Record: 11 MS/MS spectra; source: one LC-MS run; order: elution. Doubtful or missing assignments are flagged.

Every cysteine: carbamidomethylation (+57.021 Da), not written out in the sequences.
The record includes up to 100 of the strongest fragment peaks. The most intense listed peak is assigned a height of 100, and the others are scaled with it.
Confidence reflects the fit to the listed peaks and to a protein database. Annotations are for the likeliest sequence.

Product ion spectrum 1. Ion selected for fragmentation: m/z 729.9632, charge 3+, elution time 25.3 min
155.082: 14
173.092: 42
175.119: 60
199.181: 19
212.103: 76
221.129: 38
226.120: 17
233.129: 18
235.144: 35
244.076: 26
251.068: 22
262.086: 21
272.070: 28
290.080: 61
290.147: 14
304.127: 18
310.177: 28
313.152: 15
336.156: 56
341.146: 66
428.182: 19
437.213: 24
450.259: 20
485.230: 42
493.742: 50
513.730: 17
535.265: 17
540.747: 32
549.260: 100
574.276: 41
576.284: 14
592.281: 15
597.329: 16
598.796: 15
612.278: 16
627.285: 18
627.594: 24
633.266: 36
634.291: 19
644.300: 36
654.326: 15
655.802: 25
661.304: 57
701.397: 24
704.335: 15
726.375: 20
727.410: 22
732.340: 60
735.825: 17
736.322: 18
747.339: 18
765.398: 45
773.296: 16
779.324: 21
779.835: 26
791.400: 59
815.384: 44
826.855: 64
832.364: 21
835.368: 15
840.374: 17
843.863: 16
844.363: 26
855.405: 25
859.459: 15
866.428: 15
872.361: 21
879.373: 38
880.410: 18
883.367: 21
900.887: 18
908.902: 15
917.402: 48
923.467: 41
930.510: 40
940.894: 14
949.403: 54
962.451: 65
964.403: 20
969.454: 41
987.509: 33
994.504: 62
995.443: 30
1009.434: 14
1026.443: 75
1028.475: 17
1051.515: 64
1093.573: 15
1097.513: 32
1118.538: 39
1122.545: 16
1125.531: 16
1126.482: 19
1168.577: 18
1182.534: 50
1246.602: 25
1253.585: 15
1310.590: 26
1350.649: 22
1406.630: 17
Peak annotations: 175.119 y1, 262.086 a2, 272.070 b2-H2O, 290.080 b2, 290.147 y2, 341.146 int PNE, 437.213 y3, 513.730 y8^2, 574.276 y4, 627.285 y11^2, 633.266 y17^3, 655.802 y12^2, 661.304 y5, 732.340 y6, 735.825 y13^2, 736.322 y13^2 13C, 747.339 y14-CH4SO^2, 779.324 y14^2, 815.384 y7-CH4SO, 843.863 y15^2, 844.363 y15^2 13C, 879.373 y7, 900.887 y16^2, 917.402 y17-CH4SO^2, 940.894 y17-NH3^2, 949.403 y17^2, 962.451 y8-CH4SO, 1009.434 y8-NH3, 1026.443 y8, 1118.538 y10-CH4SO, 1125.531 y9, 1182.534 y10, 1246.602 y12-CH4SO, 1253.585 y11, 1310.590 y12, 1406.630 y13-CH4SO
Best candidate: ECPNESCGAGVFM[+15.9949]ASHFDR picked at isotope +1
Match probability: 0.99
Formula: C89H131N27O32S3; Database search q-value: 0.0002

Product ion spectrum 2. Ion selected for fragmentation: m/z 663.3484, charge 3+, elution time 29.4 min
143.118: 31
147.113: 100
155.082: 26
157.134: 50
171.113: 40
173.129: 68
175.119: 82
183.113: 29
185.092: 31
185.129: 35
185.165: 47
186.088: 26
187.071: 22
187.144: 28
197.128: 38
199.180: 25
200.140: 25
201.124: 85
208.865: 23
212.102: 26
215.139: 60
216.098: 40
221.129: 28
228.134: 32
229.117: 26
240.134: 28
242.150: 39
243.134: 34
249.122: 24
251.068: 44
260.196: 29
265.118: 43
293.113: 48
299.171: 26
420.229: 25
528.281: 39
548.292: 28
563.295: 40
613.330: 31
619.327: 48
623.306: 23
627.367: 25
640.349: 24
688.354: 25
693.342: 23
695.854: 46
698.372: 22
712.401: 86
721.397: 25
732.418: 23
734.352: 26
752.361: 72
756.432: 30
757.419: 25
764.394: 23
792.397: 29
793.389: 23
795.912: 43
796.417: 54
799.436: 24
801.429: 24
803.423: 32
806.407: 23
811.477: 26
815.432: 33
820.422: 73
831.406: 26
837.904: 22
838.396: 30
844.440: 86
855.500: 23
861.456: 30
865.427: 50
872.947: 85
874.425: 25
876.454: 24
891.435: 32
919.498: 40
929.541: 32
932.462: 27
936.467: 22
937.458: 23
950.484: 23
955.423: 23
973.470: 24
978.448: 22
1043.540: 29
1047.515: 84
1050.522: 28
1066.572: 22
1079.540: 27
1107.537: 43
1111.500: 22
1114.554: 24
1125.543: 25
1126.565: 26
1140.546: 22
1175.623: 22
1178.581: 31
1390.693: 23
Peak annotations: 147.113 y1, 242.150 b3, 260.196 y2, 299.171 b4, 420.229 y3, 548.292 y4, 563.295 b12^2, 619.327 y5, 695.854 y12^2, 732.418 y6, 795.912 y14^2, 796.417 y14^2 13C, 844.440 y15^2, 861.456 y7, 872.947 y16^2, 973.470 y8-NH3, 1047.515 y9, 1175.623 y10, 1390.693 y12
Best candidate: GALGPSISQKGEEIAQCIK picked at isotope +2
Match probability: 0.99
Formula: C84H144N24O29S; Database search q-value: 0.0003

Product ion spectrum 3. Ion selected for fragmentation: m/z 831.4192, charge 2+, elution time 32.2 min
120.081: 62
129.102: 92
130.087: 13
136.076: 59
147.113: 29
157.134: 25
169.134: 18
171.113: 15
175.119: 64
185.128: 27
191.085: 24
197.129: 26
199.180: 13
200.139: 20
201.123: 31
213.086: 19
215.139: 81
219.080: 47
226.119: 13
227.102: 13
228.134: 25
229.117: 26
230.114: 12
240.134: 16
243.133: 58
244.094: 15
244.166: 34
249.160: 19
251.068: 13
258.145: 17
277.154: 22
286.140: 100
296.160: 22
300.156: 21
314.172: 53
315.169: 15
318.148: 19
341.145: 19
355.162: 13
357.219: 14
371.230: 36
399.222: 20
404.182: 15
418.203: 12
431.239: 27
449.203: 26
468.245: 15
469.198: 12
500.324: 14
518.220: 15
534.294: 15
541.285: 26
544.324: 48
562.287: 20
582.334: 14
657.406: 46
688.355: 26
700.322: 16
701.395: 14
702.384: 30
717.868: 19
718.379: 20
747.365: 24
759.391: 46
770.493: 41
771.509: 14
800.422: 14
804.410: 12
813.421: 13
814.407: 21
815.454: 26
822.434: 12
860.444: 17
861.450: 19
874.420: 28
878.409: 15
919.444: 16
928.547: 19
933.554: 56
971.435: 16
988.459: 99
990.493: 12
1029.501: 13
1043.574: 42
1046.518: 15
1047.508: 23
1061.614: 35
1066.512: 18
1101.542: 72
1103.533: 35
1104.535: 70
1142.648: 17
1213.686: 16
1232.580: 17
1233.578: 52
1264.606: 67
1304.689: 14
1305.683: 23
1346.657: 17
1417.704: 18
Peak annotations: 136.076 imm Y, 175.119 y1, 431.239 y4, 544.324 y5, 657.406 y6, 770.493 y7, 933.554 y8, 1061.614 y9, 1304.689 y11, 1305.683 y11 13C
Best candidate: GDSPDQQYLILNAAR picked at isotope +1
Match probability: 0.90
Formula: C71H113N21O25; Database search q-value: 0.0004

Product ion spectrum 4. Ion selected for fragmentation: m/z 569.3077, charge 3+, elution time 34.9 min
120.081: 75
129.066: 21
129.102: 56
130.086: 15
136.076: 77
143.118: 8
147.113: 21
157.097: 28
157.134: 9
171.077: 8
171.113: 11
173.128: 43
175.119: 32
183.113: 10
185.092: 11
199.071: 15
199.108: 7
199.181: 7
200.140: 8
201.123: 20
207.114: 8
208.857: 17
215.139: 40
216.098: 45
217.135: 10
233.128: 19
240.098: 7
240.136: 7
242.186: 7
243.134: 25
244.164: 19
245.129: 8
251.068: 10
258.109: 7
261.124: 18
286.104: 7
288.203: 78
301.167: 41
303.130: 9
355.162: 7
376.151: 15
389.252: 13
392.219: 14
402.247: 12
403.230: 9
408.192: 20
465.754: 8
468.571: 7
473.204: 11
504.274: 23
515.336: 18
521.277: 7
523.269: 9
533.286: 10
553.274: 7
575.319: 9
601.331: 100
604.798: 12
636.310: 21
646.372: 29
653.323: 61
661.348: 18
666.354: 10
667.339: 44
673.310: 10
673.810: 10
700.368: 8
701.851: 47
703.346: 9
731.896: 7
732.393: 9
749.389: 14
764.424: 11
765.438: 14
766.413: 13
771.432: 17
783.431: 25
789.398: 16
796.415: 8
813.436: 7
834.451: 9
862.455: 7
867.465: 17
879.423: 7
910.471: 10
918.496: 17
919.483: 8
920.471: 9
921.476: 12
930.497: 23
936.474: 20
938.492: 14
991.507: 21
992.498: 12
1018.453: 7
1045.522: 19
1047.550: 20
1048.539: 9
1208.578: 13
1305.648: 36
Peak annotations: 120.081 imm F, 175.119 y1, 215.139 a2, 243.134 b2, 288.203 y2, 301.167 y5^2, 403.230 y3, 504.274 y4, 601.331 y5, 700.368 b13-H2O^2, 731.896 y13^2, 732.393 y13^2 13C, 771.432 y7, 796.415 y14^2, 918.496 y8, 991.507 b9, 1047.550 y9
Best candidate: IESSLKEFGIPTDLR picked at isotope +1
Match probability: 0.99
Formula: C76H125N19O25; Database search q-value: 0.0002

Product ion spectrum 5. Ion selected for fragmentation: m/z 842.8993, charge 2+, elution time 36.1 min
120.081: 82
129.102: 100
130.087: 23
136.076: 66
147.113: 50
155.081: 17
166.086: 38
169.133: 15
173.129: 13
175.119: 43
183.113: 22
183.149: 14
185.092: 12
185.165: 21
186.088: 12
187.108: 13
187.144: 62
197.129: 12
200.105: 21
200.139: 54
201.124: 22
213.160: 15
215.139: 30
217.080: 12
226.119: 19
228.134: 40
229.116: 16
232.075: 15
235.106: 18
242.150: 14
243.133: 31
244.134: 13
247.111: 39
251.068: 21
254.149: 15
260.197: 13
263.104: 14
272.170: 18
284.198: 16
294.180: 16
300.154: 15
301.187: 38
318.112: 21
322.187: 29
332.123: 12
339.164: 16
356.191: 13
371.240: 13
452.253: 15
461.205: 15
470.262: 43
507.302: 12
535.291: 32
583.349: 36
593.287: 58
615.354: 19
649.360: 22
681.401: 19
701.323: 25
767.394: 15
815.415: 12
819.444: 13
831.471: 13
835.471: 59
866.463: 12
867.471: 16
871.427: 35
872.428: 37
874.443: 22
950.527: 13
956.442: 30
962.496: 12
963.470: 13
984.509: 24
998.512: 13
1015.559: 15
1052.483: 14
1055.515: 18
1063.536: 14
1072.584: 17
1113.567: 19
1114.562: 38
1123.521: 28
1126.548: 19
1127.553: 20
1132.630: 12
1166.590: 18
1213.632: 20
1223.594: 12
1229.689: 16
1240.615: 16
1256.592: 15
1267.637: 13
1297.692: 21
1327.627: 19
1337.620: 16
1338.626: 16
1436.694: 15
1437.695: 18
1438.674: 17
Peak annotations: 120.081 imm F, 175.119 y1, 183.113 b2-CH4SO, 247.111 b2, 322.187 y2, 461.205 b4, 1052.483 y8, 1123.521 y9, 1337.620 y11, 1338.626 y11 13C, 1436.694 y12, 1437.695 y12 13C
Best candidate: VM[+15.9949]VDVAENQLMDFR picked at isotope +2
Match probability: 0.75

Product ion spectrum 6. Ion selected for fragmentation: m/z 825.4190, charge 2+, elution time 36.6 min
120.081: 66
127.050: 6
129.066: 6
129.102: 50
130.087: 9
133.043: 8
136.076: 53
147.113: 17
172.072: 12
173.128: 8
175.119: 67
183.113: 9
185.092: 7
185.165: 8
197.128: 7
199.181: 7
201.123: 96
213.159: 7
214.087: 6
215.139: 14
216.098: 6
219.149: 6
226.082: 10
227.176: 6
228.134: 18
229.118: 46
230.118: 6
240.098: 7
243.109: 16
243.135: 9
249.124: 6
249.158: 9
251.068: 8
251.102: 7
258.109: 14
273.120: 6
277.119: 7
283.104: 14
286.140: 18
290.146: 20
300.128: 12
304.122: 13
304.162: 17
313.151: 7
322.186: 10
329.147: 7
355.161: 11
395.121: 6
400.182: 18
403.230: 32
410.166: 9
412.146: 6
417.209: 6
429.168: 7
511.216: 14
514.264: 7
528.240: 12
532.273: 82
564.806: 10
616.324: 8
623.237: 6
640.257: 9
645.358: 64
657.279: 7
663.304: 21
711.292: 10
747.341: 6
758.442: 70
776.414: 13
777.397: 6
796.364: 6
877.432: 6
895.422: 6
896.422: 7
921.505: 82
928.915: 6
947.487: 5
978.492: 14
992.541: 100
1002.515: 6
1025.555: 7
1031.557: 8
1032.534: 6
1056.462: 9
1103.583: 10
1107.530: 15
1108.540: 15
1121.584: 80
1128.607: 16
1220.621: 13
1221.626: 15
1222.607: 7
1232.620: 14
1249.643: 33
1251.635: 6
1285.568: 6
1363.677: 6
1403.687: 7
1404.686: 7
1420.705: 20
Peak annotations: 136.076 imm Y, 172.072 int GN, 175.119 y1, 199.181 int LI-CO, 201.123 a2, 215.139 int IE-CO, 227.176 int LI, 229.118 b2, 240.098 int QE-H2O, 243.109 int NQ, 243.135 int IE, 258.109 int QE, 273.120 y2-NH3, 286.140 b3, 290.146 y2, 329.147 int QEA, 400.182 b4, 403.230 y3, 511.216 b5-NH3, 514.264 y4-H2O, 528.240 b5, 532.273 y4, 616.324 y10-H2O^2, 640.257 b6-NH3, 645.358 y5, 657.279 b6, 711.292 b7-NH3, 758.442 y6, 921.505 y7, 992.541 y8, 1103.583 y9-H2O, 1121.584 y9, 1232.620 y10-NH3, 1249.643 y10, 1363.677 y11, 1403.687 y12-NH3, 1404.686 y12-NH3 13C, 1420.705 y12
Best candidate: DLGNQEAYLIEIDR picked at isotope +1
Match probability: 0.99
Formula: C71H113N19O26; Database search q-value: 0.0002

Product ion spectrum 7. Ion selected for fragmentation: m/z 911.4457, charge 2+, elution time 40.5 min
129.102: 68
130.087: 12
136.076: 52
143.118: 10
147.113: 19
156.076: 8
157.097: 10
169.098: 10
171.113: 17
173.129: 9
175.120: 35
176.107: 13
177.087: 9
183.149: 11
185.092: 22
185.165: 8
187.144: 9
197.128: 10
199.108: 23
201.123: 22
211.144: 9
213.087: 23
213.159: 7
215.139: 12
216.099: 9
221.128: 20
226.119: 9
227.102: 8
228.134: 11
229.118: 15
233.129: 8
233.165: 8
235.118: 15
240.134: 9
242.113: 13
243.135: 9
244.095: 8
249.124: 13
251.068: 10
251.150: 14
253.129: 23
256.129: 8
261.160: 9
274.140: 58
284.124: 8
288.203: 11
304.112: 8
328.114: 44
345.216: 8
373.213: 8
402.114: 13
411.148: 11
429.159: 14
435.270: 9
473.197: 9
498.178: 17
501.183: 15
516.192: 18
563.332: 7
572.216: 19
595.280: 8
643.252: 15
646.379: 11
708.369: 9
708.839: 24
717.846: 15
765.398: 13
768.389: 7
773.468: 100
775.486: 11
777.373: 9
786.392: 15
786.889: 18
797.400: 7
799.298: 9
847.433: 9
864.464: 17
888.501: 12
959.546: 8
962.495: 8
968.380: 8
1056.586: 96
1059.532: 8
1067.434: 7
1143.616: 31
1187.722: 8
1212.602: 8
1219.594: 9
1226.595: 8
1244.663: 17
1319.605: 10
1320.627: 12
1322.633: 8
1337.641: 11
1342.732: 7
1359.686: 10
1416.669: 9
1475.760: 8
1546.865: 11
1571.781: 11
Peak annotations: 175.120 y1, 221.128 a2, 249.124 b2, 256.129 int SPA, 284.124 int PAD, 288.203 y2, 304.112 int DTS, 328.114 int PDD, 429.159 int TPDD, 435.270 y3, 516.192 int PDDTS, 563.332 y4, 773.468 y6, 786.392 y14^2, 786.889 y14^2 13C, 888.501 y7, 1056.586 y9, 1143.616 y10, 1244.663 y11, 1359.686 y12, 1571.781 y14
Best candidate: FTPDDTSPADPIQFLR picked at isotope +2
Match probability: 0.99
Formula: C82H122N20O27; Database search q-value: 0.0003

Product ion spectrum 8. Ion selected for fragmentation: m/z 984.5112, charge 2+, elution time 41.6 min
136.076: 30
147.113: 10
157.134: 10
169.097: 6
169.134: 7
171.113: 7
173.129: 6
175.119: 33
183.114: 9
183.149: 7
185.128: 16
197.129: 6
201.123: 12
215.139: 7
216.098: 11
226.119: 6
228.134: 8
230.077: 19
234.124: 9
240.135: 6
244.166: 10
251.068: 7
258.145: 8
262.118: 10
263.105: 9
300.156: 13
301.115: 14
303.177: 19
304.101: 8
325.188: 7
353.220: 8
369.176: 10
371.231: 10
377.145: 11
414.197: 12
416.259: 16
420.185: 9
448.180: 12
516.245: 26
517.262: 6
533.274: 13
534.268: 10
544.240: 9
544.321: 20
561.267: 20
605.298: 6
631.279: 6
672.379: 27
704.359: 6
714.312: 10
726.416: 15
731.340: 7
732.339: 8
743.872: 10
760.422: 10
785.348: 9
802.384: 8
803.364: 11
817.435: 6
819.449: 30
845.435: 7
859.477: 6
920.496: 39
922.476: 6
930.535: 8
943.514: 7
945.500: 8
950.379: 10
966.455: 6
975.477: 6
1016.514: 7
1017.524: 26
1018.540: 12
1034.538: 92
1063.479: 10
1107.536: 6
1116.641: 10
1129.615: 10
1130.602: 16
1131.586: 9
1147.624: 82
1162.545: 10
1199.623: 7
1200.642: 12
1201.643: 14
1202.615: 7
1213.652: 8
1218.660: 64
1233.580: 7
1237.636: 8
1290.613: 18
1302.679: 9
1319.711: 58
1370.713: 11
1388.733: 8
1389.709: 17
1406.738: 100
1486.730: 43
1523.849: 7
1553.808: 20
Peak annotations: 157.134 a2, 175.119 y1, 185.128 b2, 216.098 int NT, 228.134 int LN, 230.077 int DN, 234.124 int NF-CO, 262.118 int NF, 300.156 b3, 301.115 int ADN, 303.177 y2, 377.145 int DNF, 414.197 b4, 416.259 y3, 448.180 int ADNF, 533.274 a5, 544.240 b5-NH3, 544.321 y4, 561.267 b5, 631.279 b6-NH3, 672.379 y5, 731.340 b7-H2O, 732.339 b7-H2O 13C, 803.364 b8-NH3, 819.449 y6, 920.496 y7, 1034.538 y8, 1129.615 y9-H2O, 1130.602 y9-NH3, 1147.624 y9, 1200.642 y10-H2O, 1201.643 y10-NH3, 1218.660 y10, 1302.679 y11-NH3, 1319.711 y11, 1388.733 y12-H2O, 1389.709 y12-NH3, 1406.738 y12, 1553.808 y13
Best candidate: LADNFSTALNTFQQLQR picked at isotope +1
Match probability: 0.99
Formula: C86H135N25O28; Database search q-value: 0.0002

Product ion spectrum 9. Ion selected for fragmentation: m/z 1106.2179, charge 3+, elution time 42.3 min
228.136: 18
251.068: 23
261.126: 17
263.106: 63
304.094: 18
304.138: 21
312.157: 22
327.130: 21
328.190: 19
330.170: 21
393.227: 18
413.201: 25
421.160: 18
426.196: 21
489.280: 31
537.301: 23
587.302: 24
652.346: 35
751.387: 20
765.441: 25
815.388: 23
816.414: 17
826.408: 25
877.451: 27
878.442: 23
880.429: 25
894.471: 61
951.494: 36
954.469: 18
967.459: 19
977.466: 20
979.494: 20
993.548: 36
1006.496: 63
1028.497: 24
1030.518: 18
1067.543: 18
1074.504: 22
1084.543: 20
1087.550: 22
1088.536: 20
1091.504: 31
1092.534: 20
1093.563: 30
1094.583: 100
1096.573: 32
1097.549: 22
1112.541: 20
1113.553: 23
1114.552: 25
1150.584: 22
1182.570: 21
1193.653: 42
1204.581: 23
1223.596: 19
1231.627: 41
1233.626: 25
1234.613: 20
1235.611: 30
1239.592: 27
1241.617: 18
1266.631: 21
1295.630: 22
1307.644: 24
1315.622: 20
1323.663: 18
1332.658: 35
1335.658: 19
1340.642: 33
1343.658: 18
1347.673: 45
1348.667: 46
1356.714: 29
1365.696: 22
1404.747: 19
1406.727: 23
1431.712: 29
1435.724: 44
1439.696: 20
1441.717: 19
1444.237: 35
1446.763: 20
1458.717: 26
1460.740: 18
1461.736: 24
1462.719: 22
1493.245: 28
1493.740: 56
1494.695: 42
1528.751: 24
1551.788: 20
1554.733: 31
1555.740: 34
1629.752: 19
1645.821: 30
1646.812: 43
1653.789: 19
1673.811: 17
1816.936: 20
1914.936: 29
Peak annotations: 312.157 b3-H2O, 330.170 b3, 489.280 y5, 652.346 y6, 877.451 y8-NH3, 880.429 y17^2, 894.471 y8, 993.548 y9, 1094.583 y10, 1193.653 y11, 1356.714 y12, 1441.717 b13, 1493.245 y29^2, 1493.740 y29^2 13C, 1528.751 y14, 1555.740 b15
Best candidate: TVEPSGLLFHTQMGGGSSGDYVTVELYGGSLR picked at isotope +2
Match probability: 0.90
Formula: C145H224N38O49S; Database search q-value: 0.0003

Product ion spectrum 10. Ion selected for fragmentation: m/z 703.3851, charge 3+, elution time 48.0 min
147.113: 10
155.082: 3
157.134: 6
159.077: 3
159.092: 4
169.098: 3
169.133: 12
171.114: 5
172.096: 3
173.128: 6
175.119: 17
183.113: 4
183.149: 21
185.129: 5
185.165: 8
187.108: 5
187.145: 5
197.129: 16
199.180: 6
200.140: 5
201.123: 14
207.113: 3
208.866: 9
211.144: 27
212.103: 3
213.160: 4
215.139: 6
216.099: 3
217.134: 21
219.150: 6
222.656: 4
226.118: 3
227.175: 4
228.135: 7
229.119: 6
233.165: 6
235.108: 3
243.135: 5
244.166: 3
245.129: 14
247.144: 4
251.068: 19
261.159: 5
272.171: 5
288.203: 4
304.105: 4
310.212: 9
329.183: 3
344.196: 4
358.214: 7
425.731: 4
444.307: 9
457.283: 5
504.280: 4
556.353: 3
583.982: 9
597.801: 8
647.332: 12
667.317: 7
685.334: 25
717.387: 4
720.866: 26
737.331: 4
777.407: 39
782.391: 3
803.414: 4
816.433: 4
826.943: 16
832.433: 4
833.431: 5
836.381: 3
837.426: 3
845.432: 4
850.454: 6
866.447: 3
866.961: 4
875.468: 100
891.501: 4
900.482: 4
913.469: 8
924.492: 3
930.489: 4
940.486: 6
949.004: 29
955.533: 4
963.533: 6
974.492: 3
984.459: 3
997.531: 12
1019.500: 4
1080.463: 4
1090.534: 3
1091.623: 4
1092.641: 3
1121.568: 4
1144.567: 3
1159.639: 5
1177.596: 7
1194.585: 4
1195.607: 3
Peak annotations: 159.077 int SA, 169.098 int VS-H2O, 169.133 int PV-CO, 175.119 y1, 183.149 a2, 185.165 int VL-CO, 187.108 int VS, 197.129 int PV, 201.123 int DL-CO, 207.113 int YA-CO, 211.144 b2, 213.160 int VL, 216.099 int SAG, 217.134 int PF-CO, 219.150 int FV-CO, 222.656 y3^2, 229.119 int DL, 233.165 int LF-CO, 235.108 int YA, 245.129 int PF, 247.144 int FV, 261.159 int LF, 310.212 int PVL, 344.196 int FPV, 358.214 b3, 425.731 y7^2, 444.307 y3, 457.283 int FPVL, 556.353 int PVLFV, 583.982 y16^3, 597.801 y11^2, 647.332 y12^2, 720.866 y13^2, 777.407 y14^2, 826.943 y15^2, 833.431 y7-NH3, 850.454 y7, 866.961 y16-NH3^2, 875.468 y16^2, 940.486 y17-NH3^2, 949.004 y17^2, 997.531 y18^2, 1019.500 y9-NH3, 1090.534 y10-NH3, 1194.585 y11
Best candidate: LPFPVLFVSAGEGYADLRR picked at isotope +1
Match probability: 0.99
Formula: C99H151N25O26; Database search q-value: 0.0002

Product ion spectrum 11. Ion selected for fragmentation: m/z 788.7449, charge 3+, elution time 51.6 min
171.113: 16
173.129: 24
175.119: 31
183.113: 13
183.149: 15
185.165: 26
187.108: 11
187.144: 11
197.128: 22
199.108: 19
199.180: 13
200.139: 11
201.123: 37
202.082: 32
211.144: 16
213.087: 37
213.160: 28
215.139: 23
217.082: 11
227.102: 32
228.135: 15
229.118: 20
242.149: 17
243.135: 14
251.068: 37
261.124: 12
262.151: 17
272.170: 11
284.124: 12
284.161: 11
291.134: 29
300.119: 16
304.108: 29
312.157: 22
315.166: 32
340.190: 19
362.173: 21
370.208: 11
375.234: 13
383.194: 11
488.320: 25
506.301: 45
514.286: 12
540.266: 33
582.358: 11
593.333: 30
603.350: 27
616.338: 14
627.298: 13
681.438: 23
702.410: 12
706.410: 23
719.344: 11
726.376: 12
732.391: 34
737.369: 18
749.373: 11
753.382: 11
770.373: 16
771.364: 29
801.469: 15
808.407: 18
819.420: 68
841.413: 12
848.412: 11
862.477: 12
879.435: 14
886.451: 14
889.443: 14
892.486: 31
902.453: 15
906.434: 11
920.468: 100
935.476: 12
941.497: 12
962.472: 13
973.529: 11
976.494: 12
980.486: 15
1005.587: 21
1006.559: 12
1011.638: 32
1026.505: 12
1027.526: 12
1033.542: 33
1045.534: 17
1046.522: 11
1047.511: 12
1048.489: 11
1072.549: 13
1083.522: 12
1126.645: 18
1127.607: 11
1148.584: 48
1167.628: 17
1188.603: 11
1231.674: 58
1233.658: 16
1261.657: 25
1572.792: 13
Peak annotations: 202.082 b2, 315.166 b3, 506.301 y4, 593.333 y5, 616.338 y10^2, 706.410 y6, 892.486 y7, 1005.587 y8, 1231.674 y10
Best candidate: SNLVAAGSEGFVPELWLSPYVK picked at isotope +1
Match probability: 0.90
Formula: C111H167N25O32; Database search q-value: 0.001

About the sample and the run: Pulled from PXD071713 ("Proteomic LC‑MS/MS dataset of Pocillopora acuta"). Sample origin: Pocillopora acuta. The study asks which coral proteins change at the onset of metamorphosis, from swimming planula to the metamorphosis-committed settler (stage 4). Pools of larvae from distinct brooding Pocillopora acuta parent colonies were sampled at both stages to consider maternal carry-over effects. Conditions of this sample: material: whole larvae (pool of 10); time: planula larva. Proteolysis: trypsin. Acquisition details: instrument Q Exactive HF, fragmentation HCD.